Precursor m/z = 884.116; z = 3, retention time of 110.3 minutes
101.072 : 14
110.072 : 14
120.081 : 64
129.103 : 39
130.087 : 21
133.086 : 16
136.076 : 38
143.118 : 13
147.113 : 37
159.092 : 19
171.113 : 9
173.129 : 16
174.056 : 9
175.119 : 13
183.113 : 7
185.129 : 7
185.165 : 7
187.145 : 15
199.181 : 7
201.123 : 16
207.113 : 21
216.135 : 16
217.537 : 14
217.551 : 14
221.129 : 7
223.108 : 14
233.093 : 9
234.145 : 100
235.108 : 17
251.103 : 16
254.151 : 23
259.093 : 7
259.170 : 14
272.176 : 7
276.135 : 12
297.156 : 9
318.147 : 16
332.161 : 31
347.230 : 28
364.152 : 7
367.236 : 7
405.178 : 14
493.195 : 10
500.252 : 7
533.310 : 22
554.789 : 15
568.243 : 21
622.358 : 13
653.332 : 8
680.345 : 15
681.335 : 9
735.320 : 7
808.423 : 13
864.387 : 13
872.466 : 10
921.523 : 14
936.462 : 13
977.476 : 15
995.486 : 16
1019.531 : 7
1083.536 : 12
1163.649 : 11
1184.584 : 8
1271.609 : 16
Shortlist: {"YSVW[Dioxidation]IGGSILASLSTFQQM[Oxidation]WISK": "high"}
Elemental formula: C122H184N28O36S | Explained intensity: 69% | Backbone bonds with an ion: 12 of 22 | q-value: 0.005 | Precursor neutral mass: 2649.326 Da | Stretches of unproven order: Y1-S2, V3-W4, I5-I9, L10-L13
Ions assigned: 147.11 is y1, 234.15 is y2, 347.23 is y3, 533.31 is y4, 680.35 is y5, 936.46 is y7, 1083.54 is y8, 1184.58 is y9, 1271.61 is y10, 251.10 is b2, 568.24 is b4, 995.49 is b9, 129.10 is y1-H2O, 130.09 is y1-NH3, 216.14 is y2-H2O, 872.47 is y7-CH4SO, 1019.53 is y8-CH4SO, 233.09 is b2-H2O, 332.16 is b3-H2O, 864.39 is b8-H2O, 977.48 is b9-H2O, 223.11 is a2, 143.12 is internal IG-CO, 171.11 is internal IG, 173.13 is internal SI-CO, 183.11 is internal SI-H2O, 185.13 is internal LA, 201.12 is internal SI, 276.14 is internal FQ, 318.15 is internal VW[Dioxidation], 405.18 is internal SVW[Dioxidation], 101.07 is imm Q, 120.08 is imm F, 136.08 is imm Y, 159.09 is imm W

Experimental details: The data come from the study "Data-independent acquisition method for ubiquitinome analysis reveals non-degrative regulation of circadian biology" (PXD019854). Sample source (organism): Homo sapiens. Sample conditions: strain: U2OS; material: cells; treatment: MG132 (proteasome inhibitor); dose: 10 µM; time: 4 h; medium: DMEM with 10% fetal bovine serum; extract: diGly (K-ε-GG) antibody enrichment; fraction: pool P2. Protease: trypsin. The instrument in this experiment was Q Exactive; ions were fragmented by HCD.